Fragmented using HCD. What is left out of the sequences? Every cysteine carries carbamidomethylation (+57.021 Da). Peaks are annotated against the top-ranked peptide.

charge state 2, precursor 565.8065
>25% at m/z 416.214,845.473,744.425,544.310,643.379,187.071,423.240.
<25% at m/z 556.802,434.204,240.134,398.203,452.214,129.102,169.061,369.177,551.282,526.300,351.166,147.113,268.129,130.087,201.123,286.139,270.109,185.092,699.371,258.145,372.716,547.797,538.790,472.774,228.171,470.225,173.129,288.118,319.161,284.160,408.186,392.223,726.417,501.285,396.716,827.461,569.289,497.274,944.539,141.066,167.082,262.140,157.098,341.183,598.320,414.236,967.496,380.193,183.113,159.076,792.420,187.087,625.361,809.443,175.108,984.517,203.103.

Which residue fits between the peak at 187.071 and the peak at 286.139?
The interval measures 99.068 and matches valine (V), residue mass 99.068.

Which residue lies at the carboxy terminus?
K, that is, lysine.

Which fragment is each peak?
{"147.113": "y1", "262.140": "y2", "319.161": "y3", "416.214": "y4", "544.310": "y5", "643.379": "y6", "744.425": "y7", "372.716": "y7²⁺", "845.473": "y8", "423.240": "y8²⁺", "944.539": "y9", "472.774": "y9²⁺", "501.285": "y10²⁺", "187.071": "b2", "286.139": "b3", "129.102": "y1-H2O", "130.087": "y1-NH3", "398.203": "y4-H2O", "526.300": "y5-H2O", "625.361": "y6-H2O", "726.417": "y7-H2O", "827.461": "y8-H2O", "414.236": "y8-H2O²⁺", "169.061": "b2-H2O", "268.129": "b3-H2O", "369.177": "b4-H2O", "470.225": "b5-H2O", "569.289": "b6-H2O", "159.076": "a2", "258.145": "a3", "556.802": "precursor-H2O²⁺", "157.098": "int(GV)", "173.129": "int(VT-CO)", "175.108": "int(TT-CO)", "183.113": "int(VT-H2O)", "185.092": "int(TT-H2O)", "201.123": "int(VT)", "203.103": "int(TT)", "228.171": "int(VK)", "270.109": "int(PGD)"}

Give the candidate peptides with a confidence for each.
EGVTTVKPGDK
Conf.: 99%

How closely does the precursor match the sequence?
Theoretical m/z = 565.8062, thus error = +0.5 ppm.